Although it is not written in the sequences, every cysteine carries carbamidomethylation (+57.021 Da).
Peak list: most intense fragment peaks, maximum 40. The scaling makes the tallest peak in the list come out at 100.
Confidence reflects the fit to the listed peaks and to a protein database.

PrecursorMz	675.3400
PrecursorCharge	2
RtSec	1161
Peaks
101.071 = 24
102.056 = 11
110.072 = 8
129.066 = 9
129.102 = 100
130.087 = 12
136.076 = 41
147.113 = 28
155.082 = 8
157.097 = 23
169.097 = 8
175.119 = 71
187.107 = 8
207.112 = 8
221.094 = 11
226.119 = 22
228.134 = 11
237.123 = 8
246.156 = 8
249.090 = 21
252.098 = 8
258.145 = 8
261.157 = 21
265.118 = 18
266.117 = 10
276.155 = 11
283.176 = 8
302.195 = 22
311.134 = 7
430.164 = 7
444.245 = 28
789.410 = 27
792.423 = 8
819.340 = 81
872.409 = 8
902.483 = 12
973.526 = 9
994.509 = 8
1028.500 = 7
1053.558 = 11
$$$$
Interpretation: M(ox)TQALAQTDLNK (99%)
Modifications: oxidation on M1; Theoretical neutral mass: 1348.6657 Da; Precursor mass error: -0.2 ppm; Explained intensity: 35%; Backbone bonds with an ion: 6 of 11; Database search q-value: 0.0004; Neutral mass: 1348.665 Da
Ion assignments: 129.102 y1-H2O, 147.113 y1, 789.410 y7, 101.071 imm. Q, 249.090 b2, 261.157 y2, 902.483 y8, 130.087 y1-NH3, 221.094 a2, 973.526 y9

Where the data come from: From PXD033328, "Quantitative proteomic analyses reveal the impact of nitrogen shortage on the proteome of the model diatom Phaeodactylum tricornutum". The sample analysed here came from Phaeodactylum tricornutum. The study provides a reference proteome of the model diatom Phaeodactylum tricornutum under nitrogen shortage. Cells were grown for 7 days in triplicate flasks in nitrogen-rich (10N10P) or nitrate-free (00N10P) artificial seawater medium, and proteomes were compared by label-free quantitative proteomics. Experimental condition: strain: Pt1 CCMP2561; material: cells; time: 7 days. Cleaved with trypsin. Instrument: Q Exactive HF (fragmentation by HCD).